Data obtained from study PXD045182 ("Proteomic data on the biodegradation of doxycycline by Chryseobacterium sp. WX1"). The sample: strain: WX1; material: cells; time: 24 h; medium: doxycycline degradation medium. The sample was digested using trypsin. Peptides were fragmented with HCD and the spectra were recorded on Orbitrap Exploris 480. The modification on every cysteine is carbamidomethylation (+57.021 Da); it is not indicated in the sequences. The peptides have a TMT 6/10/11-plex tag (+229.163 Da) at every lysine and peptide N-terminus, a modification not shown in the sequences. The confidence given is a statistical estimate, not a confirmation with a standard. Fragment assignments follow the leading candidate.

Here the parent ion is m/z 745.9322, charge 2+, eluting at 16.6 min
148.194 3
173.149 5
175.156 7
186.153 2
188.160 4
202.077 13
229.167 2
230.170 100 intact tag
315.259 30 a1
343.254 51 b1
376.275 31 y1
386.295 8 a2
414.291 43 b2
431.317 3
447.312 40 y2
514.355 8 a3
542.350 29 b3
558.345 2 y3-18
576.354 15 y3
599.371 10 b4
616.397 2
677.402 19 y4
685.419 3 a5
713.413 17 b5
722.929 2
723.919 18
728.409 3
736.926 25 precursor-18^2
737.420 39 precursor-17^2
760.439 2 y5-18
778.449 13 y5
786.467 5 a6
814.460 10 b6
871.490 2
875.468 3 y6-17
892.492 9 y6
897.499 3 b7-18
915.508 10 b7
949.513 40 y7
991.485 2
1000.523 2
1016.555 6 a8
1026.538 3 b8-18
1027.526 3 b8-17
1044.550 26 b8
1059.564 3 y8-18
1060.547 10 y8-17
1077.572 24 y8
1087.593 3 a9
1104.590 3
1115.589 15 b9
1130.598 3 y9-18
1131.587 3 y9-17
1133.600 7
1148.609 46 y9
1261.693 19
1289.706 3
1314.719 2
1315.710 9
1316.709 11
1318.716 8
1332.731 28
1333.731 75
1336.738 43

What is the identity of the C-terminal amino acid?
Lysine (K)

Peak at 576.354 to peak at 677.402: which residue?
Spacing 101.048 -> threonine (T), residue mass 101.048.

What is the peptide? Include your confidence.
IAQGNTTEAK 0.99

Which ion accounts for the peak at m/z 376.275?
Ion y1 is the peak at m/z 376.275: the last residue (K), charge 1+.